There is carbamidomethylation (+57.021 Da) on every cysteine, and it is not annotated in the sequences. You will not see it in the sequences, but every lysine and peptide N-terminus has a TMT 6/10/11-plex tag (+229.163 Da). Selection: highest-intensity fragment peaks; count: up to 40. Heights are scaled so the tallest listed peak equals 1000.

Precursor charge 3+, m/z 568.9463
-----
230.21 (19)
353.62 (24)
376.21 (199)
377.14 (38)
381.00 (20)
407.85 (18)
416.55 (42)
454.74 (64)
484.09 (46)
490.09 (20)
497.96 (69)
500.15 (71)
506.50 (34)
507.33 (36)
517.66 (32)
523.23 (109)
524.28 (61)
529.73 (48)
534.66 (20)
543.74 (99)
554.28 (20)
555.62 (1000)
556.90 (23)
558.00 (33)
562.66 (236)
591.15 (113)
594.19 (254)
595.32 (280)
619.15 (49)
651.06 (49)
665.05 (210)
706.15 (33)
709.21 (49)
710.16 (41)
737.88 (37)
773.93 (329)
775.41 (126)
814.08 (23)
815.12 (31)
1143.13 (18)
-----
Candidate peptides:
* GTCQCYSGWK (confidence 90%)
Elemental formula: C68[13C]8H115N17[15N]2O21S2
Matched intensity: 18%
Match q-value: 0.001
From protein: Teneurin-2 (Tenm2, Q9WTS5)
Protein positions: 620-629
Species: Mus musculus
Neutral mass: 1703.817 Da
Order taken from the database: G1-Y6, G8-W9
Explained peaks: 665.05 b9^2, 376.21 y1, 543.74 b7^2, 500.15 b6^2, 619.15 y3, 377.14 y1 13C, 353.62 y4^2, 534.66 b7-H2O^2

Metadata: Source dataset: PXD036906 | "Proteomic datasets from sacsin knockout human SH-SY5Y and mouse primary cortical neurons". Origin (species): Mus musculus. The proteins were cleaved with trypsin. Fragmentation used: CID. Expect fragment mass errors of up to 0.5 m/z.